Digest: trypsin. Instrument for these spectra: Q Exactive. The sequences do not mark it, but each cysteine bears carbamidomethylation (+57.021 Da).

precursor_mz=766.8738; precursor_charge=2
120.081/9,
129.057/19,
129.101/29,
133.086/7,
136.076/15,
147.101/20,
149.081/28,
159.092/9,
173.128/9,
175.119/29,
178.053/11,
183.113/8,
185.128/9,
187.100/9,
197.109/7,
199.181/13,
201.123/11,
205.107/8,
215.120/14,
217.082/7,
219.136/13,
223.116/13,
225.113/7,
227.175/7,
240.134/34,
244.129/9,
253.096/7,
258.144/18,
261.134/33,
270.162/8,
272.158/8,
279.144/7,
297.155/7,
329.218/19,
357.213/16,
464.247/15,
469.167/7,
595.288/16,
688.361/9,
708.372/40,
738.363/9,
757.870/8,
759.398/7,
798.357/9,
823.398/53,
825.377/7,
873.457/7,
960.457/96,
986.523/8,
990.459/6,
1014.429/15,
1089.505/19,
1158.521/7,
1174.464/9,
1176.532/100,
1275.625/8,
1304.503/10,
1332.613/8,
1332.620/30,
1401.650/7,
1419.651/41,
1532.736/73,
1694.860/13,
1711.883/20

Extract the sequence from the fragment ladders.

With m/z 766.8738 and charge 2+, the precursor has a neutral mass of 1531.733 Da.

y series (read from the C-terminus; start 19.018, water plus a proton):
y1 175.119: +156.101 = R
y ion 464.247: +289.128 = a stretch that the mass alone does not identify
y ion 595.288: +131.041 = M
y ion 708.372: +113.084 = L/I
y ion 823.398: +115.026 = D
y ion 960.457: +137.059 = H
y ion 1089.505: +129.048 = E
y ion 1176.532: +87.027 = S
y ion 1332.620: +156.088 = maybe R, or G + V; order not shown
y ion 1419.651: +87.031 = S
Delta mass, final y ion to intact peptide (MH+): 113.09 = L/I

b ions, from the N-terminus, starting at a proton (1.007):
b2 201.123: +200.116 = maybe L/I + S, or T + V; order not shown
b3 258.144: +57.021 = G
b4 357.213: +99.069 = V
b ion 825.377: +468.164 = a stretch that the mass alone does not identify

From these steps alone: LSGVSEHDLM(289.128 Da)R. L = Leu or Ile.

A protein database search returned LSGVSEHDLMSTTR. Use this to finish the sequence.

STT accounts for the 289.128 gap (calc. 289.127).
Total: 1531.730 Da calculated, 1531.733 Da from the precursor.

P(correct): 99%
Marked peaks: 173.128 [a2], 175.119 [y1], 183.113 [b2-H2O], 201.123 [b2], 217.082 [internal-SE], 240.134 [b3-H2O], 244.129 [internal-SGV], 253.096 [internal-HD], 258.144 [b3], 329.218 [a4], 357.213 [b4], 464.247 [y4], 469.167 [internal-SEHD], 595.288 [y5], 708.372 [y6], 757.870 [parent-H2O^2], 823.398 [y7], 825.377 [b8], 960.457 [y8], 1089.505 [y9], 1158.521 [y10-H2O], 1176.532 [y10], 1332.620 [y12], 1401.650 [y13-H2O], 1419.651 [y13], 1532.736 [parent]